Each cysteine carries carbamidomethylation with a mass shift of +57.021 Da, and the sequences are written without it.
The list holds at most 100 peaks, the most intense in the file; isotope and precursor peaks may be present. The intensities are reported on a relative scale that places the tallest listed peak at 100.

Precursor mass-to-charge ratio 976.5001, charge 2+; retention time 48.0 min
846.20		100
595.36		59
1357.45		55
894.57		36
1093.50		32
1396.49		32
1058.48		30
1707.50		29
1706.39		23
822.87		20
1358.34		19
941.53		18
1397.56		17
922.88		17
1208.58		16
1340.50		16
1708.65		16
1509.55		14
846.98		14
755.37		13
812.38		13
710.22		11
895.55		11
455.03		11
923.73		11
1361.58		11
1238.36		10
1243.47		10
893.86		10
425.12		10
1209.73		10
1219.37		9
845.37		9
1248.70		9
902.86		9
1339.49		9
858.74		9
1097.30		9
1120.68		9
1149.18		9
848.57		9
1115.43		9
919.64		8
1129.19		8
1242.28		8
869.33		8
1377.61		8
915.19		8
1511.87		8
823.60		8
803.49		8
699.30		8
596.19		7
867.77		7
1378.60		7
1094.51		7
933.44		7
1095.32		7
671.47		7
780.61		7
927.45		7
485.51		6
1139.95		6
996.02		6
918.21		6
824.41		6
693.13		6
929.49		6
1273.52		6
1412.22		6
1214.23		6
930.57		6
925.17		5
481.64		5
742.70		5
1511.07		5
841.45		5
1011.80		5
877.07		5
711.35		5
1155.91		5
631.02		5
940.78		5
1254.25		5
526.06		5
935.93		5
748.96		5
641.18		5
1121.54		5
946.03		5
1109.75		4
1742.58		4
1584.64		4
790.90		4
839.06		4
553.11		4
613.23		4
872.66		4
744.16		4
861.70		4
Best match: ISELLGMDKAALDFSDAR
Est. probability: 0.99
Mods: none
Elemental formula: C84H138N22O29S
Monoisotopic mass: 1950.9721 Da
Precursor mass error: +6.9 ppm
Matched intensity: 37%
Bond coverage: 8 of 17
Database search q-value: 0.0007
Protein match: Ryanodine receptor 2 (Ryr2, E9Q401)
Position in protein: 4665-4682
Residues the ladder does not order: I1-L4, K9-A10, A11-L12, F14-R18
Fragment ions: 425.12 = b4-H2O | 595.36 = y5 or b6-H2O | 613.23 = b6 | 693.13 = y6-NH3 | 710.22 = y6 | 711.35 = y6 isotope | 755.37 = y14^2 | 841.45 = b8-H2O | 894.57 = y8 | 895.55 = y8 isotope | 1058.48 = b10 | 1093.50 = y10 | 1094.51 = y10 isotope | 1208.58 = y11 | 1209.73 = y11 isotope | 1339.49 = y12 | 1340.50 = b13-NH3 | 1357.45 = b13 | 1358.34 = b13 isotope | 1396.49 = y13 | 1397.56 = y13 isotope | 1509.55 = y14

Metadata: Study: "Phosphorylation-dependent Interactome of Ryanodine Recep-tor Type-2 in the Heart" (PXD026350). Sampled organism(s): Mus musculus. Proteolysis: trypsin. These are CID spectra acquired on LTQ Orbitrap Discovery. Fragment tolerance: 0.5 m/z.